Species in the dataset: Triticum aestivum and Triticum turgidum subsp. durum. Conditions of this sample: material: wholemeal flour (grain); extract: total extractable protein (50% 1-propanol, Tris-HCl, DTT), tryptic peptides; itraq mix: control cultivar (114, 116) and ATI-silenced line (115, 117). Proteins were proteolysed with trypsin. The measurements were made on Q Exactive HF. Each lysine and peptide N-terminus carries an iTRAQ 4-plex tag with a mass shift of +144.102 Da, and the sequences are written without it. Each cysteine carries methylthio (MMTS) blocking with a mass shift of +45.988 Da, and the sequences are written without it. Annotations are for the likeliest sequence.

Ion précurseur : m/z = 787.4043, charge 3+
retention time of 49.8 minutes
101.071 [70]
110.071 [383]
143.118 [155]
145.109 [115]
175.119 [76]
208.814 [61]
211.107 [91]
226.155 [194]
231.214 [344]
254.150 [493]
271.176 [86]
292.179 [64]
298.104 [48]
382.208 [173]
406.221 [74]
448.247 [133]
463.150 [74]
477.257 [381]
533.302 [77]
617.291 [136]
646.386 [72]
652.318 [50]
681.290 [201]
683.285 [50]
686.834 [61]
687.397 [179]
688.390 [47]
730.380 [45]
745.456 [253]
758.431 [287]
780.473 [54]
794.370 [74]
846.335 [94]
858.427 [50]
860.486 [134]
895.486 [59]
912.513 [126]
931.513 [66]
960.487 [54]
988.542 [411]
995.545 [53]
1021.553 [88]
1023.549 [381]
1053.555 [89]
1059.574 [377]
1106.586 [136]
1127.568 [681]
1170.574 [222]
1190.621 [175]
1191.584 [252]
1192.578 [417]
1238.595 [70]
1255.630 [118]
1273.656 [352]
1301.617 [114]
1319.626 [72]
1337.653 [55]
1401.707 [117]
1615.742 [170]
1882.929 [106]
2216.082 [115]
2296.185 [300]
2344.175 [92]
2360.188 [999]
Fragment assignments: 175.119 (y1 +R), 533.302 (y5), 646.386 (y6 +L), 745.456 (y7 +V), 860.486 (y8 +D), 931.513 (y9 +A), 988.542 (y10 +G), 1059.574 (y11 +A), 1190.621 (y12 +M), 1337.653 (y13 +M[Oxidation]), 292.179 (b1 +F), 406.221 (b2 +N), 477.257 (b3 +A), 687.397 (b5 +PL), 758.431 (b6 +A), 895.486 (b7 +H), 448.247 (b7^2), 1023.549 (b8 +Q), 1170.574 (b9 +M[Oxidation]), 1301.617 (b10 +M), 686.834 (b11^2 +A), 1615.742 (b14 +GAD), 1273.656 (y13-64), 1319.626 (y13-18), 1401.707 (y14-64), 1106.586 (b9-64), 2360.188 (prec), 101.071 (Q immonium), 110.071 (H immonium), 145.109 (whole tag)
Putative peptide: FNAPLAHQM[Oxidation]MAGADVLAVTSR [near certain]
Elemental formula: C99[13C]3H166N29[15N]O30S2
Theoretical neutral mass: 2359.1899 Da
Explained intensity: 54%
Bonds covered: 16 of 20
Measured neutral mass: 2359.191 Da
Order taken from the database: P4-L5, A17-S20